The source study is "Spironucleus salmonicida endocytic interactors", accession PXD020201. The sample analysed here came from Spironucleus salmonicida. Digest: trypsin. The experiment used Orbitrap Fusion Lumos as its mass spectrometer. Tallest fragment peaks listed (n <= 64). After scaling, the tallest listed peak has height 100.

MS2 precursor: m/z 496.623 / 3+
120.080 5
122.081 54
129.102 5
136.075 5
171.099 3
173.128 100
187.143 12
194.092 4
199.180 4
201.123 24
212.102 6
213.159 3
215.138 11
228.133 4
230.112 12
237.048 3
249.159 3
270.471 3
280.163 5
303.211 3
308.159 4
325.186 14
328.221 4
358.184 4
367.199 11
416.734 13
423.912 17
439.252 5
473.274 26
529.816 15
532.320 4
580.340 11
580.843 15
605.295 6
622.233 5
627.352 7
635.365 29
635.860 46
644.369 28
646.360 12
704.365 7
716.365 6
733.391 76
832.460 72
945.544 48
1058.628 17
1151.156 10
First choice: TVQTIIVSNTQRK, 0.99
Theoretical neutral mass: 1486.8467 Da | Protein: Uncharacterized protein (SS50377_11109, V6M5T4)
Fragment annotation:
  303.211 y2
  532.320 y4
  646.360 y5
  733.391 y6
  367.199 y6^2
  832.460 y7
  416.734 y7^2
  945.544 y8
  473.274 y8^2
  1058.628 y9
  529.816 y9^2
  580.340 y10^2
  644.369 y11^2
  201.123 b2
  129.102 y1-H2O
  716.365 y6-NH3
  635.365 y11-H2O^2
  635.860 y11-NH3^2
  173.128 a2
  187.143 TI-CO internal
  212.102 QT-H2O internal
  213.159 IV internal
  215.138 TI internal
  228.133 VQ internal
  230.112 QT internal
  328.221 TII internal
  580.843 y10^2 iso1